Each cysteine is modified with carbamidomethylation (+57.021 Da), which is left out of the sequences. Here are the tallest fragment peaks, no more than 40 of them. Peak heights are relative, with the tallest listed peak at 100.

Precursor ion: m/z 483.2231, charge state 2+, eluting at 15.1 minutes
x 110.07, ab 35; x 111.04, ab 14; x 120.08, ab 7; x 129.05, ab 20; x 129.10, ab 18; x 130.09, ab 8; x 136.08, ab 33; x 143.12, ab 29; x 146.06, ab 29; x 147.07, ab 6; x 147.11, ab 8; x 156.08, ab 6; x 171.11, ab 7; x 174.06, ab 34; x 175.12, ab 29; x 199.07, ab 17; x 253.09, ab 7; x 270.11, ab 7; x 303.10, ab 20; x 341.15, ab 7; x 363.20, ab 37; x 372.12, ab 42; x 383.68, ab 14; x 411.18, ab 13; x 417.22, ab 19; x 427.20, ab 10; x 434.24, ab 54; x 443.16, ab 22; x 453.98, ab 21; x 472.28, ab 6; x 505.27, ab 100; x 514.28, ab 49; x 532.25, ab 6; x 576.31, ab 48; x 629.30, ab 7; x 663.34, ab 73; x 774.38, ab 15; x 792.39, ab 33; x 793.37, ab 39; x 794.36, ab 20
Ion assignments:
y1 175.12
y3 363.20
y4 434.24
y5 505.27
y6 576.31
y7 663.34
y8 792.39
b1 174.06
b2 303.10
y8-18 774.38
b3-18 372.12
b4-18 443.16
a1 146.06
a1 isotope 147.07
Proposed peptides:
1. [Acetyl]-MESAAASTR - firm, 99%
Elemental formula: C37H64N12O16S; Precursor mass error: +3.4 ppm; Backbone bonds with an ion: 7 of 8; Taxon: Homo sapiens

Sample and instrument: Organism: Homo sapiens. Fragmentation technique: HCD.